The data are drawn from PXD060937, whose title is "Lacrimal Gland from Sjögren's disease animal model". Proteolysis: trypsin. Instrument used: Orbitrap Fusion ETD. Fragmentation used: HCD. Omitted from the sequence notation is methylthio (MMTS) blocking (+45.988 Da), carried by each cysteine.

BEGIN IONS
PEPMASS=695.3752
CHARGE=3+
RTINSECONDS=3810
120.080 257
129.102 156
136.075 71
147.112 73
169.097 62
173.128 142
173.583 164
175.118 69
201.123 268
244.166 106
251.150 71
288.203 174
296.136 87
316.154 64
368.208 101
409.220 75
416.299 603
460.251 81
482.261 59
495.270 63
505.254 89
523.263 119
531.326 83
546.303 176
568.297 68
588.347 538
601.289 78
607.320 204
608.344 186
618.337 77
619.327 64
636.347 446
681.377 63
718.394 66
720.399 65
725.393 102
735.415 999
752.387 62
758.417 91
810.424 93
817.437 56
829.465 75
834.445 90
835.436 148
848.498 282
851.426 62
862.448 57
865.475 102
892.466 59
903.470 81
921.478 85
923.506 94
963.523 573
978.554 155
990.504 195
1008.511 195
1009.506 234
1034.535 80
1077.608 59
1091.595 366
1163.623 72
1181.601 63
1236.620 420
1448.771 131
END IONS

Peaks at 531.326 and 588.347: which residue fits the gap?
The distance between the peaks is 57.021, which fits the residue mass of glycine (G), 57.021.

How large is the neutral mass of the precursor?
In daltons, 2083.104, from (m/z − 1.00728) × 3.

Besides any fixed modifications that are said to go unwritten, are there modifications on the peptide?
No.

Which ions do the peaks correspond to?
y1 +K 147.112, y3 +LR 416.299, y4 +D 531.326, y5 +G 588.347, y6 +F 735.415, y6++ 368.208, y7 +I 848.498, y8 +D 963.523, y8++ 482.261, y13 1448.771, b6 523.263, b7 +L 636.347, b9 +PT 834.445, b10 +S 921.478, b11 +S 1008.511, b13 +LD 1236.620, y1-H2O 129.102, y6-NH3 718.394, b6-H2O 505.254, b7-H2O 618.337, b10-H2O 903.470, b11-H2O 990.504, a6 495.270, int. SL-CO 173.128, int. SL 201.123, int. HL 251.150, int. GTH 296.136, int. GTHL 409.220, immonium F 120.080, b11 isotope 1009.506

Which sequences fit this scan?
- GAVGTHLPTSSLDIFGDLRK [confident]